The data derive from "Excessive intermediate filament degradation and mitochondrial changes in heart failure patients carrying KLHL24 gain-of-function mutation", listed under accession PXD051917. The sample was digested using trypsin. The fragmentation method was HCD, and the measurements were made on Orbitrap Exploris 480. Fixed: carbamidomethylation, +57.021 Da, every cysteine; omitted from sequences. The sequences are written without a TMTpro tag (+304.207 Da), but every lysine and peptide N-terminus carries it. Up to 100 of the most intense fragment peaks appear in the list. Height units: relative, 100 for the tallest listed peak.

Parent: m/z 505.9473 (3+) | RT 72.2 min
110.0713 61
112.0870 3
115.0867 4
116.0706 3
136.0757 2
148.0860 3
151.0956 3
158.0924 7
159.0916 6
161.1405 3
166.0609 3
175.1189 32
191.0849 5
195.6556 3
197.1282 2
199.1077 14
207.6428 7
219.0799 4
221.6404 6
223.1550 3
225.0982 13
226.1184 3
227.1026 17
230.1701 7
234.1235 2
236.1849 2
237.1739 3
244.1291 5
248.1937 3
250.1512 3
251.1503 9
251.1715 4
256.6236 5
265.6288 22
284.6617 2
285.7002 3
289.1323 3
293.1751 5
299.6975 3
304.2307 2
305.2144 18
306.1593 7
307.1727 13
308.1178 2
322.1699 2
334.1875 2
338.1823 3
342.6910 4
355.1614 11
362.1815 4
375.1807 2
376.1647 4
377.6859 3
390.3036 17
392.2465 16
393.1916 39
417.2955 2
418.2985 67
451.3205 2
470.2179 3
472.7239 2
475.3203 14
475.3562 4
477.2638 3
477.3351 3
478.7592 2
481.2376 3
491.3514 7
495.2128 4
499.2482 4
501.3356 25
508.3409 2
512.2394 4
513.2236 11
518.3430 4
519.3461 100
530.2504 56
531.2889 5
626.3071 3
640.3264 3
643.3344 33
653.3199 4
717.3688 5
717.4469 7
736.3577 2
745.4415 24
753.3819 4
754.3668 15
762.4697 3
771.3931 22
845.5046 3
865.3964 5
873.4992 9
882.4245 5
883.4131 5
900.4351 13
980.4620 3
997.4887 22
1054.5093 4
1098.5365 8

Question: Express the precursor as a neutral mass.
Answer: By the relation M = (m/z − 1.00728) × 3, M is 1514.820 Da.

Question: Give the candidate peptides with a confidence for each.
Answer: LTPEQLHSMR - very high

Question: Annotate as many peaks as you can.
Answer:
y1 175.1189
y2 306.1593
y3 393.1916
y4 530.2504
y4^2 265.6288
y5 643.3344
y5^2 322.1699
y6 771.3931
y7 900.4351
y8 997.4887
y8^2 499.2482
y9 1098.5365
b1 418.2985
b2 519.3461
b4 745.4415
b5 873.4992
y1-NH3 158.0924
y2-NH3 289.1323
y3-H2O 375.1807
y3-NH3 376.1647
y4-H2O 512.2394
y4-NH3 513.2236
y4-H2O^2 256.6236
y5-NH3 626.3071
y6-H2O 753.3819
y6-NH3 754.3668
y6-NH3^2 377.6859
y7-H2O 882.4245
y7-NH3 883.4131
y8-NH3 980.4620
b2-H2O 501.3356
a1 390.3036
a2 491.3514
a4 717.4469
a5 845.5046
internal SM-CO 191.0849
internal TP 199.1077
internal SM 219.0799
internal LH-CO 223.1550
internal HS 225.0982
internal PE 227.1026
internal LH 251.1503
internal LHS 338.1823
internal PEQ 355.1614
Imm-H 110.0713
Imm-R-NH3 112.0870
whole tag 305.2144

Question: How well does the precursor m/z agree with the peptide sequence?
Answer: Error +0.1 ppm vs. calculated m/z 505.9473.

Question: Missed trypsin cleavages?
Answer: No.

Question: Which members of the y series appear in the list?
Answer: y1, y2, y3, y4, y5, y6, y7, y8 and y9.